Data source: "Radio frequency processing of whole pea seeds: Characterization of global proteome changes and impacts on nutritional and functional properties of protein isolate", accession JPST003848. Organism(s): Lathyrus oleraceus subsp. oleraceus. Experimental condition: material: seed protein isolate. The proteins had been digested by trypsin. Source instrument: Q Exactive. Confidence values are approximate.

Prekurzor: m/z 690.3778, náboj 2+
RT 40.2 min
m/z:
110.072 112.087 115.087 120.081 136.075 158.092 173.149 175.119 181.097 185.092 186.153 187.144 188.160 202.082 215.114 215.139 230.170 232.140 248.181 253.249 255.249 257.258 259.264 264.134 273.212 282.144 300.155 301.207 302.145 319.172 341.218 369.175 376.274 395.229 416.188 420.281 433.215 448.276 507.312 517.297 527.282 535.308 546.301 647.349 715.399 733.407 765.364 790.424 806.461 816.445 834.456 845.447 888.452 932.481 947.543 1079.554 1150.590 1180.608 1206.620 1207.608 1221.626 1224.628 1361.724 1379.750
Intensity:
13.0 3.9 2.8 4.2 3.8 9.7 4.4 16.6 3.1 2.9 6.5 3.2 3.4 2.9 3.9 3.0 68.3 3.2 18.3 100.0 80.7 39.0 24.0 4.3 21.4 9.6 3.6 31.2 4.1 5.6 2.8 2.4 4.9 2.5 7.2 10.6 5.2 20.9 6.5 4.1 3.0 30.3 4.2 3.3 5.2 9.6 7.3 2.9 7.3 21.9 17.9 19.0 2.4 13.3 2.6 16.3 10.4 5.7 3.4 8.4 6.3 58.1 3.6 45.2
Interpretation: [TMT6plex]-AFSPTTINSGR (0.99)
PTMs: a TMT 6/10/11-plex tag on the N-terminus
Chemical formula: C57[13C]4H99N16[15N]O19
Calculated mass: 1378.7408 Da
Error: +0.2 ppm
Explained intensity: 50%
Bond coverage: 9 of 10
Observed mass: 1378.741 Da
Order taken from the database: P4-T5
Assigned peaks: immonium R-17 = 112.09, immonium F = 120.08, y_1-17 = 158.09, y_1 = 175.12, y_2-17 = 215.11, intact tag = 230.17, y_2 = 232.14, a_1 = 273.21, internal PTT-18 = 282.14, internal PTT = 300.16, b_1 = 301.21, y_3-17 = 302.15, y_3 = 319.17, y_4-17 = 416.19, a_2 = 420.28, y_4 = 433.22, b_2 = 448.28, a_3 = 507.31, b_3-18 = 517.30, internal PTTIN = 527.28, b_3 = 535.31, y_5 = 546.30, y_6 = 647.35, b_5-18 = 715.40, b_5 = 733.41, a_6 = 806.46, b_6-18 = 816.45, b_6 = 834.46, y_8 = 845.45, y_9 = 932.48, b_7 = 947.54, y_10 = 1079.55, precursor = 1379.75